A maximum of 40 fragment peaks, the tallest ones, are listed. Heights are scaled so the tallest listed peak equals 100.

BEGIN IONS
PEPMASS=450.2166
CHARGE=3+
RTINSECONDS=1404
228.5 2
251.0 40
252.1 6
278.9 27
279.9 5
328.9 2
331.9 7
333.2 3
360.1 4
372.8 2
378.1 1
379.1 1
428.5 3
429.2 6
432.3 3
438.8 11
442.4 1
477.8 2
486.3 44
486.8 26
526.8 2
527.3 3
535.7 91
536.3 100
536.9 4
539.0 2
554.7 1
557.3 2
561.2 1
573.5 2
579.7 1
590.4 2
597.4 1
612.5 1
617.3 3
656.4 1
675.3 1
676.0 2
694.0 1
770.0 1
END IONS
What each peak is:
  557.3 y5
  328.9 y6++ +V
  486.3 y9++ +DSL
  536.3 y10++ +V
  617.3 y11++ +Y
  278.9 b2 +DY
  251.0 a2
Best match: DYVDSLVTHDGK
Confidence: 99%
Modified residues: none; Elemental formula: C58H89N15O22; Theoretical neutral mass: 1347.6307 Da; Error: -2.0 ppm; Explained intensity: 52%; Order not shown by the fragments: D4-L6, T8-K12

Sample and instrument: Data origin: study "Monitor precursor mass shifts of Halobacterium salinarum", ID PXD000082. Species in the dataset: Halobacterium salinarum and Homo sapiens. Experimental condition: strain: NRC-1; material: gas vesicle-depleted cell lysate; medium: complex Halobacterium medium with trace metals (CM+). Digest: trypsin. Fragmentation by CID; spectra measured on LTQ Orbitrap. Fragment masses are of low resolution, good to about 0.5 m/z.